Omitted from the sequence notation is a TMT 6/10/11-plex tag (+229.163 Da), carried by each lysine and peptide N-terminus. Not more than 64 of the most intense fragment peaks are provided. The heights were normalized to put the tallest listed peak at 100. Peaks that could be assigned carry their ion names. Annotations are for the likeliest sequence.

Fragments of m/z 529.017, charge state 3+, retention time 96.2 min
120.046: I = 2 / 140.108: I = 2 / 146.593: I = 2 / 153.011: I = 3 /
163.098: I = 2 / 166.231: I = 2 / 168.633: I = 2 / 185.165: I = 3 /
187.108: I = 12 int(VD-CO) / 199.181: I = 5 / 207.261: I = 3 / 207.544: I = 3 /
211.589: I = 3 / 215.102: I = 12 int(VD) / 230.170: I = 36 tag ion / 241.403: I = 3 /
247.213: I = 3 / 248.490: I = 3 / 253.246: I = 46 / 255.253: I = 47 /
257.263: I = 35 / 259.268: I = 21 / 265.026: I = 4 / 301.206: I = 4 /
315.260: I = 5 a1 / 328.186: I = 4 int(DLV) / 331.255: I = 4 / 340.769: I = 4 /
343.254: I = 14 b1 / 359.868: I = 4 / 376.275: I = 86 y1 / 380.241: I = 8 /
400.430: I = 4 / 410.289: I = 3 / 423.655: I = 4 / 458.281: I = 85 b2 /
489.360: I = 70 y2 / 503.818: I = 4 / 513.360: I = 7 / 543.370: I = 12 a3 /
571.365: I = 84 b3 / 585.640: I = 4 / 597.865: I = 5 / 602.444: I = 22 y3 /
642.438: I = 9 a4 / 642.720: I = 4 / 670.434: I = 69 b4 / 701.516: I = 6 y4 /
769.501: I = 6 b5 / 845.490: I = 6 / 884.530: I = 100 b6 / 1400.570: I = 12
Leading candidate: IDLVVDVLIK (confidence 99%)
Modified residues: only the fixed ones
Formula: C69[13C]8H135N13[15N]2O19
Cleavages seen: 9 of 9
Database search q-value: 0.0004
Order not fixed by the main ion series: none

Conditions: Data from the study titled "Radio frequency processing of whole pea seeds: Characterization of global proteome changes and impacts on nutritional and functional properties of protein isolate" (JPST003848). This sample is of Lathyrus oleraceus subsp. oleraceus origin. Recorded for this sample: material: seed protein isolate. Protease: trypsin. For these measurements the instrument was Q Exactive.